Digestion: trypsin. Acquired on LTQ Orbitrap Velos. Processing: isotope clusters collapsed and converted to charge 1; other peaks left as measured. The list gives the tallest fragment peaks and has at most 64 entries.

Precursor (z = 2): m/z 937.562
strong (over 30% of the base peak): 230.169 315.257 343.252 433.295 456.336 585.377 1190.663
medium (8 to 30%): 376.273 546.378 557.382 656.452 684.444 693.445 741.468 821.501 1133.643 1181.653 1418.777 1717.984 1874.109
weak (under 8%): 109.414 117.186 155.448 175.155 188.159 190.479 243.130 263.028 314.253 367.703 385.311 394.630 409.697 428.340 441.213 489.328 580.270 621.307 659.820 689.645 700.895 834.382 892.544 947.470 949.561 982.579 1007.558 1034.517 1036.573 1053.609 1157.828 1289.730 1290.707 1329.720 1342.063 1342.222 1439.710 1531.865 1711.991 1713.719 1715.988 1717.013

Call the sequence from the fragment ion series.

The precursor m/z of 937.562 at charge 2+ translates to a neutral mass of 1873.109 Da.

The y ladder begins at 19.018 (water plus a proton) and is read from the C-terminus:
y1 376.273: +357.255 = K(+229.16)
y2 433.295: +57.022 = G
y3 546.378: +113.083 = L/I
y4 693.445: +147.067 = F
y5 821.501: +128.056 = Q
y6 892.544: +71.043 = A
y7 949.561: +57.017 = G
y9 1133.643: +184.082 = maybe P + S; order not shown
y10 1190.663: +57.020 = G
y11 1289.730: +99.067 = V
y12 1418.777: +129.047 = E
y13 1531.865: +113.088 = L/I
Final y -> MH+: 342.25 = L/I with the terminal +229.16

b ions: N-terminus first, starting mass one proton (1.007):
b1 343.252: +342.245 = L/I with the terminal +229.16
b2 456.336: +113.084 = L/I
b3 585.377: +129.041 = E
b4 684.444: +99.067 = V
b5 741.468: +57.024 = G
b(n) 982.579: +241.111 = a gap (residues unknown)
b(n) 1053.609: +71.030 = A

Sequence with mass gaps: [TMT6plex]-LLEVG(184.082 Da)GAQFLGK[TMT6plex]. L = Leu or Ile.

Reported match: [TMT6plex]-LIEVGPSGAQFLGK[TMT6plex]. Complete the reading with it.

Gap 184.082 -> PS (184.085)
Whole peptide: calculated 1873.108 Da, measured 1873.109.

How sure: firm, 99%
What each peak is:
230.169,whole tag
585.377,b3
343.252,b1
1190.663,y10
433.295,y2
456.336,b2
315.257,a1
684.444,b4
741.468,b5
1874.109,p
693.445,y4
546.378,y3
1133.643,y9
557.382,a3
376.273,y1
656.452,a4
1418.777,y12
821.501,y5
1289.730,y11
428.340,a2
949.561,y7
1531.865,y13
1053.609,b9
982.579,b8
892.544,y6